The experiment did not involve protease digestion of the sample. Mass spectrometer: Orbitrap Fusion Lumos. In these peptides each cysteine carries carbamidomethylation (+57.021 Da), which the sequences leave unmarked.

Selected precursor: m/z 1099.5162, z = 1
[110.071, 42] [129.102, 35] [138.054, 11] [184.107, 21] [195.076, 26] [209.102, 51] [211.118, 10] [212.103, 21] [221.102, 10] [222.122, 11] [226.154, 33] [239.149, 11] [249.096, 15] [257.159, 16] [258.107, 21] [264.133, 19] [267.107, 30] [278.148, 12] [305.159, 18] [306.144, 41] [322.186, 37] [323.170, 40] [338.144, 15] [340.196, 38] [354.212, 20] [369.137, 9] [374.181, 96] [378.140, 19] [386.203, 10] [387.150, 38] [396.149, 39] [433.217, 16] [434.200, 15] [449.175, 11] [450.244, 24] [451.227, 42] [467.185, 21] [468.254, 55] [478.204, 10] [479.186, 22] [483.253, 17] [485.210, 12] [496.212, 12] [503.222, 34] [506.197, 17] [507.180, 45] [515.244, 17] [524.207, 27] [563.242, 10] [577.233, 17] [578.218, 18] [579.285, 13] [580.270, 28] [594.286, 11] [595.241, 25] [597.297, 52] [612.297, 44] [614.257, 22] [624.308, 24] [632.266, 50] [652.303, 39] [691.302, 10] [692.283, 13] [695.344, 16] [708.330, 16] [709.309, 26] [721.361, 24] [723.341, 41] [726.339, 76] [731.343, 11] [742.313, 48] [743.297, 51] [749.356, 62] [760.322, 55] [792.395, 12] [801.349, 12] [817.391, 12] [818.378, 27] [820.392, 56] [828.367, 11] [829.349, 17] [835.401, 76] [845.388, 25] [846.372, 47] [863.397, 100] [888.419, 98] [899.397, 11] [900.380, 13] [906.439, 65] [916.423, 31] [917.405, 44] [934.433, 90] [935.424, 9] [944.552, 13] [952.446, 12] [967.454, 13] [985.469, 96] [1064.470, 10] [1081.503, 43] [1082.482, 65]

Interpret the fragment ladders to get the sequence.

A precursor at m/z 1099.5162 with charge 1+ means a neutral mass of 1098.509 Da.

We read the y series from the C-terminus, starting from water plus a proton (19.018):
y? 374.181: +355.163 = a gap (residues unknown)
y? 503.222: +129.041 = E
y? 632.266: +129.044 = E
y? 760.322: +128.056 = Q
y? 888.419: +128.097 = K
y? 985.469: +97.050 = P
MH+ exceeds the last y ion by 114.05, corresponding to N

b series, N-terminal residue first, counted from a proton (1.007):
b2 212.103: +211.096 = maybe N + P; order not shown
b3 340.196: +128.093 = K
b4 468.254: +128.058 = Q
b5 597.297: +129.043 = E
b6 726.339: +129.042 = E
b7 863.397: +137.058 = H
b8 934.433: +71.036 = A
End of the b ladder to MH+ - H2O: 147.07 = F

Peptide: NPKQEEHAF | calculated mass: 1098.509 Da.

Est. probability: 0.99
Ion assignments:
* 863.397 = b7
* 888.419 = y7
* 374.181 = y3
* 985.469 = y8
* 934.433 = b8
* 726.339 = b6
* 835.401 = a7
* 1082.482 = parent-NH3
* 906.439 = a8
* 749.356 = PKQEEH internal
* 468.254 = b4
* 760.322 = y6
* 597.297 = b5
* 743.297 = y6-NH3
* 209.102 = HA internal
* 632.266 = y5
* 742.313 = y6-H2O
* 846.372 = b7-NH3
* 612.297 = PKQEE internal
* 917.405 = b8-NH3
* 1081.503 = parent-H2O
* 110.071 = imm(H)
* 451.227 = b4-NH3
* 396.149 = EEH internal
* 387.150 = QEE internal
* 340.196 = b3
* 503.222 = y4
* 226.154 = PK internal
* 916.423 = b8-H2O
* 267.107 = EH internal
* 580.270 = b5-NH3
* 524.207 = QEEH internal
* 709.309 = b6-NH3
* 845.388 = b7-H2O
* 450.244 = b4-H2O
* 614.257 = y5-H2O
* 212.103 = b2
* 184.107 = a2
* 467.185 = EEHA internal
* 258.107 = QE internal
* 354.212 = PKQ internal
* 378.140 = EEH-H2O internal
* 515.244 = KQEE internal
* 483.253 = PKQE internal
* 708.330 = b6-H2O
* 257.159 = KQ internal
* 338.144 = EHA internal
* 249.096 = EH-H2O internal
* 579.285 = b5-H2O
* 967.454 = y8-H2O
* 485.210 = y4-H2O
* 386.203 = KQE internal
* 369.137 = QEE-H2O internal